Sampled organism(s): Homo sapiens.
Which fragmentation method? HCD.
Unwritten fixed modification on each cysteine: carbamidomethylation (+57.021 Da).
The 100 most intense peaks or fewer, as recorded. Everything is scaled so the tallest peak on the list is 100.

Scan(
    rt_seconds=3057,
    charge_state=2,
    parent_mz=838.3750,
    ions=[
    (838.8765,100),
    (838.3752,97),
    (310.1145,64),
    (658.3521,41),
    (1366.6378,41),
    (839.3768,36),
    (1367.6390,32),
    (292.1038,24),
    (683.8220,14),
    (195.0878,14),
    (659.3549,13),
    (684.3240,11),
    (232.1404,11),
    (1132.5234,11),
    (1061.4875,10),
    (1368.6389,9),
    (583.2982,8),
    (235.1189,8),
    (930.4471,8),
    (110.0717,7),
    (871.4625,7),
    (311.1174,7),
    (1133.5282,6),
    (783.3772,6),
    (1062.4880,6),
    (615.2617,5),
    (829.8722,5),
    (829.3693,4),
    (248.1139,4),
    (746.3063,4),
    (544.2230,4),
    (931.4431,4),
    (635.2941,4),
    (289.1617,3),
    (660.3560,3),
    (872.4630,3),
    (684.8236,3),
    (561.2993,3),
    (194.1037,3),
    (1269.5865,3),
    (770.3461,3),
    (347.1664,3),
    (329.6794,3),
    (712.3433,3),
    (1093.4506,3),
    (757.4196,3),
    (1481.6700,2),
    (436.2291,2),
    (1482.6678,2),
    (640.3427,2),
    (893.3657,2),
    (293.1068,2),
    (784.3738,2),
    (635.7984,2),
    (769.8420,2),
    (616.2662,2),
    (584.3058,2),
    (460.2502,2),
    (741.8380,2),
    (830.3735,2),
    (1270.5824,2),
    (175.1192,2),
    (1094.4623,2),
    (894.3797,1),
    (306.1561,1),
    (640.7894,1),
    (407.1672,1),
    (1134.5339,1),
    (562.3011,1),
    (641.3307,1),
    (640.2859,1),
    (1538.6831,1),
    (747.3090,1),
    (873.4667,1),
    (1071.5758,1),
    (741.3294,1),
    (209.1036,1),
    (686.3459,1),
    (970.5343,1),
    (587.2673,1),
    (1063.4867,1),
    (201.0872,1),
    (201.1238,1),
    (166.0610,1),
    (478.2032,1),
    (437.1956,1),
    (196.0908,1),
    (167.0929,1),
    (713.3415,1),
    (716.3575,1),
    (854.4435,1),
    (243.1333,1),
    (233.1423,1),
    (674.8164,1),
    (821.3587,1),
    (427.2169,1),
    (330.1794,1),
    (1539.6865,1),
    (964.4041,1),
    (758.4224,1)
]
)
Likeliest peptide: HGDPHAMFAEFFGGR
Estimated probability: 99%
Lower-ranked matches: n/a
Modifications: none | Formula: C76H102N22O20S | Monoisotopic mass: 1674.7361 Da | Precursor mass error: -0.4 ppm | Explained intensity: 85% | Cleavages seen: 14 of 14 | Species: Homo sapiens | Measured neutral mass: 1674.735 Da | Order not fixed by the main ion series: none
Assigned peaks:
- 838.8765: precursor²⁺+i
- 838.3752: precursor²⁺
- 310.1145: b3
- 1366.6378: y12
- 839.3768: precursor²⁺+2i
- 1367.6390: y12+i
- 292.1038: b3-H2O
- 683.8220: y12²⁺
- 195.0878: b2
- 684.3240: y12²⁺+i
- 232.1404: y2
- 1132.5234: y10
- 1061.4875: y9
- 1368.6389: y12+2i
- 583.2982: y5
- 235.1189: int. PH
- 930.4471: y8
- 110.0717: imm(H)
- 311.1174: b3+i
- 1133.5282: y10+i
- 783.3772: y7
- 1062.4880: y9+i
- 615.2617: b6
- 829.8722: precursor-H2O²⁺+i
- 829.3693: precursor-H2O²⁺
- 746.3063: b7
- 544.2230: b5
- 931.4431: y8+i
- 635.2941: y11²⁺
- 289.1617: y3
- 684.8236: y12²⁺+2i
- 1269.5865: y11
- 770.3461: y14²⁺+i
- 712.3433: y6
- 1093.4506: b10
- 1481.6700: y13
- 436.2291: y4
- 1482.6678: y13+i
- 893.3657: b8
- 293.1068: b3-H2O+i
- 784.3738: y7+i
- 635.7984: y11²⁺+i
- 769.8420: y14²⁺
- 616.2662: b6+i
- 584.3058: y5+i
- 741.8380: y13²⁺+i
- 830.3735: precursor-H2O²⁺+2i
- 1270.5824: y11+i
- 175.1192: y1
- 1094.4623: b10+i
- 306.1561: int. PHA
- 407.1672: b4
- 1134.5339: y10+2i
- 1538.6831: y14
- 747.3090: b7+i
- 741.3294: y13²⁺
- 209.1036: int. HA
- 587.2673: a6
- 1063.4867: y9+2i
- 201.0872: int. AE
- 437.1956: int. PHAM
- 196.0908: b2+i
- 167.0929: a2
- 713.3415: y6+i
- 233.1423: y2+i
- 674.8164: y12-H2O²⁺
- 1539.6865: y14+i
- 964.4041: b9